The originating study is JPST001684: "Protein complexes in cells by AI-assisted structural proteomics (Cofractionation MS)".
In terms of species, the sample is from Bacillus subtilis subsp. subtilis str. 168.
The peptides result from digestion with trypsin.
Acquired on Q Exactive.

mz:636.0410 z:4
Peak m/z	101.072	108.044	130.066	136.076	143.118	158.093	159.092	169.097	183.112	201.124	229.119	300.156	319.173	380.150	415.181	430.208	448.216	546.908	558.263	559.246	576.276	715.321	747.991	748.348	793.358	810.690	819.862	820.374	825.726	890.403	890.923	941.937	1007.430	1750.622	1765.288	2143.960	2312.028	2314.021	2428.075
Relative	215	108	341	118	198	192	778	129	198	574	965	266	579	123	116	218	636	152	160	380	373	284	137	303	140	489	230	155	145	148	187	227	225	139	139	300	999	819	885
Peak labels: 101.072 is imm. Q; 158.093 is y1-NH3+; 159.092 is imm. W; 169.097 is int(PA); 201.124 is a2+; 229.119 is b2+; 300.156 is b3+; 319.173 is y3+; 415.181 is int(DAVE); 430.208 is y4-H2O+; 448.216 is y4+; 558.263 is y5-H2O+; 559.246 is y5-NH3+; 576.276 is y5+; 819.862 is y14++; 941.937 is y16++; 2428.075 is y21+
Candidates:
* IDAVEMLMPALQQAETWQESGR plus a calcium ion in place of two protons (+37.947 Da), site not determined: 0.40
* none of these: 0.60